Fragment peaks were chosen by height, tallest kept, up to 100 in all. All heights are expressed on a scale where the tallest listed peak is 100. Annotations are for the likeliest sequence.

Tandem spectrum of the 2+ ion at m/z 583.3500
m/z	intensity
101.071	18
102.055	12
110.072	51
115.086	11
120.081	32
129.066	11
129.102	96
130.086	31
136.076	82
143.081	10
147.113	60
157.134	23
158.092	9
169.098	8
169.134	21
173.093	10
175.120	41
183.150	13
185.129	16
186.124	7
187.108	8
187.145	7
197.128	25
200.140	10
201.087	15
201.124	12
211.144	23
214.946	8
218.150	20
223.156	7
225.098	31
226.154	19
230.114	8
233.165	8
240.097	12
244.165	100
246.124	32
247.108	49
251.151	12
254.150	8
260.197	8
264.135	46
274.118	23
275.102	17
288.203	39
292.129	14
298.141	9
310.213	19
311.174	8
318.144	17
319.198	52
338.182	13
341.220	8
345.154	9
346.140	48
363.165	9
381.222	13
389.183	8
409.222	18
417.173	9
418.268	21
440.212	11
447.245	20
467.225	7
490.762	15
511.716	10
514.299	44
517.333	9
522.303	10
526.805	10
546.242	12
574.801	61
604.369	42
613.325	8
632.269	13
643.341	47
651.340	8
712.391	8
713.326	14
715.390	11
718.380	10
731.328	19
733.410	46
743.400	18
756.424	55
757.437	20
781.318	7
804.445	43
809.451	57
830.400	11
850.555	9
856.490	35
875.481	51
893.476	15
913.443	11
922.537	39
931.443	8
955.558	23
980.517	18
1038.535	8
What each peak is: y2 244.165, y1-H2O 129.102, y1 147.113, b8 922.537, y7 856.490, y1-NH3 130.086, y8 955.558, b2 211.144, y2-H2O 226.154, b3 310.213, y6 743.400, a2 183.150, E immonium 102.055, y9^2 526.805
Rank 1: IPVIVERDPK 0.99
Molecular formula: C53H92N14O15
Mass error: -1.0 ppm
Share of listed intensity explained: 22%
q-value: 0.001
Protein: Gamma-aminobutyric acid receptor-associated protein-like 2 (DPMN_177804, A0A9D4ECW2)
Location: 29-38
Measured neutral mass: 1164.685 Da
Residues the ladder does not order: V5-D8
Probable co-eluting peptide: QYAAESVVTAK, charge 2, m/z 583.81; its peaks: y2 218.150, b2 292.129, y3 319.198, b3 363.165, y4 418.268, y5 517.333, y6 604.369, y7 733.410, y8 804.445, y9 875.481

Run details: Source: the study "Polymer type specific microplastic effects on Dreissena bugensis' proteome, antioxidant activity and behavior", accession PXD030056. Source species: Dreissena rostriformis bugensis. The sample: material: digestive gland. Protease for the digest: trypsin. What were the spectra measured on? Q Exactive HF-X.